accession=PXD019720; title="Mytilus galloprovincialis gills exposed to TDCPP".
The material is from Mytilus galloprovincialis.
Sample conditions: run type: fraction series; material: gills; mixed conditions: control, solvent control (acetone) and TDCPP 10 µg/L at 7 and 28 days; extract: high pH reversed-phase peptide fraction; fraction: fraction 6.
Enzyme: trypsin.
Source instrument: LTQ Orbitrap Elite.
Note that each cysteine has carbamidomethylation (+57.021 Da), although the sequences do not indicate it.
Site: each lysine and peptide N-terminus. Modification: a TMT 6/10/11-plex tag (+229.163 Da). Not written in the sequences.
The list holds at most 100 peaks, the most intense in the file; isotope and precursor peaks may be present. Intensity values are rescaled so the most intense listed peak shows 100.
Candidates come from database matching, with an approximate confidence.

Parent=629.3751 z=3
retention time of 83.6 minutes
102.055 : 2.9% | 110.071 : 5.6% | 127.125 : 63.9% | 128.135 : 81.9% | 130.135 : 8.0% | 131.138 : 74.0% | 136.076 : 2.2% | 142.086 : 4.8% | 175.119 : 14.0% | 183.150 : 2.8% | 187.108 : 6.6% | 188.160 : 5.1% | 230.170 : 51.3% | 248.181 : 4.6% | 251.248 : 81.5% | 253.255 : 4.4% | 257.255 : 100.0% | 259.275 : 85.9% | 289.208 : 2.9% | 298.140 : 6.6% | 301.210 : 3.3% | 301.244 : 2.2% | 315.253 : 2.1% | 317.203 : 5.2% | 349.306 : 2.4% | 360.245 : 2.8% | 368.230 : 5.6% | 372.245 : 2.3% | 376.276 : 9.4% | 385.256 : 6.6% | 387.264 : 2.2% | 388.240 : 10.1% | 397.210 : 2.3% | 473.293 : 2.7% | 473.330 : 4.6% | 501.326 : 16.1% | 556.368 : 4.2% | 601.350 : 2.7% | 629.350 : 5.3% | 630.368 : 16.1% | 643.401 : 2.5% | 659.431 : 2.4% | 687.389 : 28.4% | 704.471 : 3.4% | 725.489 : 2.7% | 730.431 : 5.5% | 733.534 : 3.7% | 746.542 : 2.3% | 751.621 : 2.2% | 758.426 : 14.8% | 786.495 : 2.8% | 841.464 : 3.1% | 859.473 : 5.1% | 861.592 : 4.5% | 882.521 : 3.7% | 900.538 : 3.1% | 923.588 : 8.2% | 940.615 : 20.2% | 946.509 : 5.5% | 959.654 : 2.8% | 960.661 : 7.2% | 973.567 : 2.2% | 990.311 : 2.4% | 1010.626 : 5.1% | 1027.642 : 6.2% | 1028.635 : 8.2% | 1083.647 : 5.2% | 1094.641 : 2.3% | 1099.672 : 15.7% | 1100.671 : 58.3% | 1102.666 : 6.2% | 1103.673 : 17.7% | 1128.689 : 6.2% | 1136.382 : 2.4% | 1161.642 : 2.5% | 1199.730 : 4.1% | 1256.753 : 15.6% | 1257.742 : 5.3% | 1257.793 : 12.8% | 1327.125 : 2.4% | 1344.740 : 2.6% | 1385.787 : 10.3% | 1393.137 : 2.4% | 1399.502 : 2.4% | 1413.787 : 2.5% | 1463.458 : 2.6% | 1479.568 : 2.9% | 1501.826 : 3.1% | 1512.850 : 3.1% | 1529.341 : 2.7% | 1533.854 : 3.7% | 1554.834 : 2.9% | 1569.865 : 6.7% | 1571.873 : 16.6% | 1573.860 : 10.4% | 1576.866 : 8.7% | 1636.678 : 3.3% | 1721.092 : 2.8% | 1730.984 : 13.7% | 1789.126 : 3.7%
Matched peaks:
* 175.12 = y_1
* 385.26 = y_3
* 940.62 = y_6
* 1027.64 = y_7
* 1128.69 = y_8
* 1199.73 = y_9
* 1256.75 = y_10
* 1385.79 = y_11
* 317.20 = b_1
* 388.24 = b_2
* 501.33 = b_3
* 687.39 = b_5
* 758.43 = b_6
* 859.47 = b_7
* 946.51 = b_8
* 368.23 = y_3-NH3
* 725.49 = y_4-NH3
* 923.59 = y_6-NH3
* 1010.63 = y_7-NH3
* 841.46 = b_7-H2O
* 289.21 = a_1
* 360.25 = a_2
* 473.33 = a_3
* 730.43 = a_6
* 556.37 = internal-PTK
* 643.40 = internal-SPTK
* 102.06 = imm. E
* 230.17 = tag ion
* 127.13 = reporter ion
* 128.14 = reporter ion
* 130.14 = reporter ion
* 131.14 = reporter ion
Best candidate: SALEGATSPTKPLR, 99%
Modifications: only the fixed ones; Elemental formula: C77[13C]8H146N20[15N]2O25; Intensity explained: 44%; Backbone bonds with an ion: 10 of 13; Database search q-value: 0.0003; Taxon: Mytilus galloprovincialis